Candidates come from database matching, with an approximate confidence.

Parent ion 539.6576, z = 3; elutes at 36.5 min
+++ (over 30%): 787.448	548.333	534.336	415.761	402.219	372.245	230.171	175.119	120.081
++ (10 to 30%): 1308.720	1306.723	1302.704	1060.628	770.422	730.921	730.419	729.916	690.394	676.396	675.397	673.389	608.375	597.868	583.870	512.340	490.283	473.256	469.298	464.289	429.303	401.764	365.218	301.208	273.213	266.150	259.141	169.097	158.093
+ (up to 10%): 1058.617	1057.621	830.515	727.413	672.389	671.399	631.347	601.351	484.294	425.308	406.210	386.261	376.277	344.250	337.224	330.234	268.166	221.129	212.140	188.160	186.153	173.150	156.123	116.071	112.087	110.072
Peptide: (tmt)-GDAK(tmt)PPAVFTR, 99%
Formula: C68[13C]8H123N17[15N]2O19
Calculated mass: 1615.9452 Da
Intensity explained: 51%
Protein match: Mast cell protease 4 (Mcpt4, P21812)
Location: 221-231
Species: Mus musculus
Measured neutral mass: 1615.951 Da
Order not fixed by the main ion series: G1-D2, P6-A7
Labelled peaks: 112.087 immonium R-NH3 | 120.081 immonium F | 158.093 y1-NH3 | 175.119 y1 | 230.171 intact tag | 259.141 y2-NH3 | 266.150 PPA internal | 268.166 PAV internal | 365.218 PPAV internal | 402.219 b2 | 406.210 y3-NH3 | 415.761 b4^2 | 464.289 b5^2 | 473.256 b3 | 548.333 b7^2 | 597.868 b8^2 | 608.375 y9^2 | 671.399 b9^2 | 672.389 y6-H2O | 690.394 y6 | 770.422 y7-NH3 | 787.448 y7 | 830.515 b4

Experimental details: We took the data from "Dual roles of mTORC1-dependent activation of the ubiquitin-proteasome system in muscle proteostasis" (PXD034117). The sample was taken from Mus musculus. For digestion, trypsin was used. Spectrometer: Q Exactive HF.